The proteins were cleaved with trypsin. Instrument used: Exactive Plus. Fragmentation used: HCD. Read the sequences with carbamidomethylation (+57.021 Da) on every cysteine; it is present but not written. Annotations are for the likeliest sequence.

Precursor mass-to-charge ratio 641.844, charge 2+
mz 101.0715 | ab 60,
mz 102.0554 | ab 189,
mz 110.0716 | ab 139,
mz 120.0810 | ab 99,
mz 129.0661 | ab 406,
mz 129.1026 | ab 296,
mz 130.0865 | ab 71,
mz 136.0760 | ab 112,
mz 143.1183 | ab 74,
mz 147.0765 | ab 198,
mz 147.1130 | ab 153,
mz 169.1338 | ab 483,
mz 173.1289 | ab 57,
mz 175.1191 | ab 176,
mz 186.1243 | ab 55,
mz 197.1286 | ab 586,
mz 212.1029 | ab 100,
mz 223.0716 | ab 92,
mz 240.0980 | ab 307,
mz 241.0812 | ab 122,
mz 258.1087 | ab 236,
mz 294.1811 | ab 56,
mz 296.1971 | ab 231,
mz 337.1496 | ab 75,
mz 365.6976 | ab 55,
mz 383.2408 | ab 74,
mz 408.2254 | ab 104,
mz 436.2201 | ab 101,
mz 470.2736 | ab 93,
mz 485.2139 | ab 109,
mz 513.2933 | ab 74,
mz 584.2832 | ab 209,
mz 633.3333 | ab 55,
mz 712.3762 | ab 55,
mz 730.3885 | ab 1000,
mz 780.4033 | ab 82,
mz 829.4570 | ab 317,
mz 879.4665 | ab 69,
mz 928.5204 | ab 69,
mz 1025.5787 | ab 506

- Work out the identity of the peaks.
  {"y1": 147.1130, "y3": 383.2408, "y4": 470.2736, "y5": 633.3333, "y6": 730.3885, "y6(2+)": 365.6976, "y7": 829.4570, "y8": 928.5204, "y9": 1025.5787, "y9(2+)": 513.2933, "b2": 258.1087, "y1-H2O": 129.1026, "y1-NH3": 130.0865, "y6-H2O": 712.3762, "b2-H2O": 240.0980, "b2-NH3": 241.0812, "b3-H2O": 337.1496, "b4-H2O": 436.2201, "a1": 102.0554, "internal PV-CO": 169.1338, "internal PV": 197.1286, "internal PVV": 296.1971, "internal PYSH": 485.2139, "internal PYSHV": 584.2832, "imm(Q)": 101.0715, "imm(H)": 110.0716, "imm(Y)": 136.0760}

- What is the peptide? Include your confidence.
  EQPVVPYSHVK
Posterior probability: 0.99

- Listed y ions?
  y1, y3, y4, y5, y6, y7, y8 and y9.